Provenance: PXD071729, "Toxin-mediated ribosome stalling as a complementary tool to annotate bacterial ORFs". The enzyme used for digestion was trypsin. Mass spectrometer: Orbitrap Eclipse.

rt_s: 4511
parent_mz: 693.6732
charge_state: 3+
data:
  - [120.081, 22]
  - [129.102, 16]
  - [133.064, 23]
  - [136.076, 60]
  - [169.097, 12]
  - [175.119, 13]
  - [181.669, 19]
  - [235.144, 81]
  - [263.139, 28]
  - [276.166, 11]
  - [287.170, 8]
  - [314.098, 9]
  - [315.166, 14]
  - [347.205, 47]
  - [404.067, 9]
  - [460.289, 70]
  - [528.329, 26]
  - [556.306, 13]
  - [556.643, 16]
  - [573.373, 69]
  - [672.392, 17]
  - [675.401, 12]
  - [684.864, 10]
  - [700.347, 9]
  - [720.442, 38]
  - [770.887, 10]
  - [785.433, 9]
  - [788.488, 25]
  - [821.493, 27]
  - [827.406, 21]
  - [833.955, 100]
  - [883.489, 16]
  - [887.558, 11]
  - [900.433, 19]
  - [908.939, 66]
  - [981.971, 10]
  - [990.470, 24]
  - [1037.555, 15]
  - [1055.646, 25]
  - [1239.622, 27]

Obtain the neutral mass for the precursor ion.
Mass (neutral) 2077.998 Da, computed as (m/z − 1.00728) × 3.

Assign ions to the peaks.
175.119 = y1, 276.166 = y2, 347.205 = y3, 460.289 = y4, 573.373 = y5, 720.442 = y6, 821.493 = y7, 1037.555 = y9, 1239.622 = y11, 827.406 = y15^2, 908.939 = y16^2, 990.470 = y17^2, 263.139 = b2, 900.433 = y16-17^2, 981.971 = y17-17^2, 235.144 = a2, 120.081 = imm. F, 136.076 = imm. Y

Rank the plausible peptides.
1) VYYNGDKSDSETFLIATR - 0.99

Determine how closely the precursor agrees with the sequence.
+1.0 ppm, based on a calculated m/z of 693.6725.

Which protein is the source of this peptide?
Transcription elongation factor GreA (greA, P9WMT9), residues 94 to 111.

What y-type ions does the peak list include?
y1, y2, y3, y4, y5, y6, y7, y9, y11, y15, y16 and y17.